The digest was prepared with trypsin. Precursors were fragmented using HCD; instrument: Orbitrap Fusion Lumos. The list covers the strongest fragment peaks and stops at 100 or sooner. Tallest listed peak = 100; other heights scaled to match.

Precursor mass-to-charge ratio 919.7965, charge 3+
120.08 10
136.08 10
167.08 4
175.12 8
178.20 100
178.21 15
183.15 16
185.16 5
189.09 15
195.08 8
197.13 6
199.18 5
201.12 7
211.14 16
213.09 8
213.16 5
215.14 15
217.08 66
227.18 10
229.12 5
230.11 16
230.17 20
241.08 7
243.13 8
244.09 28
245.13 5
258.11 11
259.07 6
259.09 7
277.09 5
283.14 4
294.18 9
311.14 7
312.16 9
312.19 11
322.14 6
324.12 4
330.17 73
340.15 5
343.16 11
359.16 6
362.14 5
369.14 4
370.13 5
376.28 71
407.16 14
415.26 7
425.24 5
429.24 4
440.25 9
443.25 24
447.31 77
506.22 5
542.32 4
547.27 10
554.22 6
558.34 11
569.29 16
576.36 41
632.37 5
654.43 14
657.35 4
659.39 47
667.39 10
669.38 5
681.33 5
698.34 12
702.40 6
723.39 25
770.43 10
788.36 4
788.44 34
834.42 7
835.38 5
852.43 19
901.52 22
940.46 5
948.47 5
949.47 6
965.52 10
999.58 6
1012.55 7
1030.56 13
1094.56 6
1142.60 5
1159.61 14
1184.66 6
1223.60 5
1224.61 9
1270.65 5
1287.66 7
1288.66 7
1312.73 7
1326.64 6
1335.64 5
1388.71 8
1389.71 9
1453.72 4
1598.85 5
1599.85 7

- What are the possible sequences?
  SELLVDQYFPLTQEELEM(+15.99)EAK(+229.16) - near certain

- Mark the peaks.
  120.08 (imm F), 136.08 (imm Y), 183.15 (internal PL-CO), 185.16 (internal LV-CO), 189.09 (a2), 197.13 (internal LT-H2O), 199.18 (internal LL-CO), 211.14 (internal PL), 213.16 (internal LV), 215.14 (internal LT), 217.08 (b2), 227.18 (internal LL), 230.11 (internal TQ), 230.17 (tag ion), 241.08 (internal EE-H2O), 243.13 (internal EL), 244.09 (internal DQ), 245.13 (internal FP), 258.11 (internal QE), 259.07 (internal EM(+15.99)-H2O), 259.09 (internal EE), 277.09 (internal EM(+15.99)), 283.14 (internal YF-CO), 294.18 (internal PLT-H2O), 311.14 (internal YF), 312.16 (b3-H2O), 312.19 (internal PLT), 330.17 (b3), 343.16 (internal VDQ), 359.16 (internal TQE), 376.28 (y1), 407.16 (internal DQY), 415.26 (a4), 425.24 (b4-H2O), 440.25 (internal PLTQ), 443.25 (b4), 447.31 (y2), 506.22 (internal VDQY), 542.32 (b5), 554.22 (internal DQYF), 558.34 (y3-H2O), 569.29 (internal PLTQE), 576.36 (y3), 657.35 (b6), 659.39 (y4-CH4SO), 698.34 (internal PLTQEE), 723.39 (y4), 788.44 (y5-CH4SO), 834.42 (y5-H2O), 852.43 (y5), 901.52 (y6-CH4SO), 948.47 (b8), 949.47 (b8 iso1), 965.52 (y6), 1030.56 (y7-CH4SO), 1094.56 (y7), 1159.61 (y8-CH4SO), 1223.60 (y8), 1287.66 (b11-H2O), 1288.66 (b11-H2O iso1), 1388.71 (b12-H2O), 1389.71 (b12-H2O iso1), 1598.85 (y12-CH4SO), 1599.85 (y12-CH4SO iso1)

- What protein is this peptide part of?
  Perilipin-2 (Plin2, P43883), residues 181 to 201.

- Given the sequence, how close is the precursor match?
  Error +0.3 ppm vs. calculated m/z 919.7962.

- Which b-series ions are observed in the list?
  b2, b3, b4, b5, b6 and b8.

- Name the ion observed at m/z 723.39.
  The ion y4 gives the peak at m/z 723.39; it corresponds to the last 4 residues (MEAK), charge 1+.